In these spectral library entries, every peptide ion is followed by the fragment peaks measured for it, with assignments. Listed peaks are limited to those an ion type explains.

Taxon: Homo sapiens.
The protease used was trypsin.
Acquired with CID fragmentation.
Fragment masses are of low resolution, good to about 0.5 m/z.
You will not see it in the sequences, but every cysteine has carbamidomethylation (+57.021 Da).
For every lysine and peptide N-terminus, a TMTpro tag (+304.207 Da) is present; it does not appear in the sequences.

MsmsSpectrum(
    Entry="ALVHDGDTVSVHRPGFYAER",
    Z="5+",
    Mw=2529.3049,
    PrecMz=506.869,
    ions=[(660.2, 100, "y11++"), (650.7, 15, "b10++ or y11-H2O++"), (616.8, 17, "y10++"), (603.0, 10, "y16+++"), (589.4, 4, "b3 13C"), (588.6, 11, "b3"), (567.1, 51, "y9++"), (557.4, 38, "b8++"), (498.4, 11, "y8++"), (440.5, 28, "y11+++ or b6-H2O++")]
)
Chance of being right: 99%

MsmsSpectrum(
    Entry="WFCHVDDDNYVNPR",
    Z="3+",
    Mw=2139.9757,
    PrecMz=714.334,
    ions=[(1207.8, 18, "y10 13C"), (1206.8, 27, "y10"), (1108.8, 50, "y9 13C"), (1107.7, 82, "y9"), (935.8, 63, "b12++"), (878.8, 27, "b11++"), (877.6, 24, "y7"), (829.3, 52, "b10++"), (798.6, 70, "b3"), (763.5, 14, "y6 13C"), (762.4, 46, "y6"), (681.6, 13, "b8-H2O++"), (638.5, 16, "b2"), (632.8, 42, "b7++"), (575.7, 68, "b6++"), (517.9, 56, "b5++"), (485.5, 16, "y4"), (468.5, 100, "b4++ or y4-NH3"), (386.3, 16, "y3"), (272.3, 22, "y2")]
)
Chance of being right: 99%

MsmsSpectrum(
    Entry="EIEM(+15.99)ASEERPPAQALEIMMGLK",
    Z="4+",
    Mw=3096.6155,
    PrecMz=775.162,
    ions=[(1108.5, 23, "b17++"), (1052.0, 55, "b16++"), (987.4, 13, "b15++"), (930.8, 23, "b14++"), (895.1, 8, "b13++"), (884.6, 4, "y5 13C"), (883.6, 100, "y5"), (831.0, 5, "b12++"), (753.6, 5, "y4 13C"), (752.6, 13, "y4"), (698.6, 22, "b9++"), (622.6, 11, "y3 13C"), (621.6, 62, "y3"), (603.6, 6, "y3-H2O"), (565.6, 5, "y2 13C"), (564.6, 36, "y2"), (452.5, 14, "y1 13C"), (451.5, 93, "y1")]
)
Chance of being right: 99%

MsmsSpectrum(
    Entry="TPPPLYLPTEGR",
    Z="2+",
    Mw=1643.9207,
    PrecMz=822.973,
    ions=[(1240.9, 21, "y11 13C"), (1239.9, 100, "y11"), (1143.8, 4, "y10 13C"), (1142.9, 11, "y10"), (1086.8, 6, "b7"), (1045.7, 6, "y9"), (973.7, 2, "b6"), (835.6, 4, "y7"), (814.2, 10, "precursor-H2O++"), (672.5, 4, "y6"), (620.5, 20, "y11++"), (572.0, 8, "y10++"), (559.3, 8, "y5"), (407.4, 2, "b1 13C"), (406.4, 40, "b1"), (378.4, 6, "a1")]
)
Chance of being right: 99%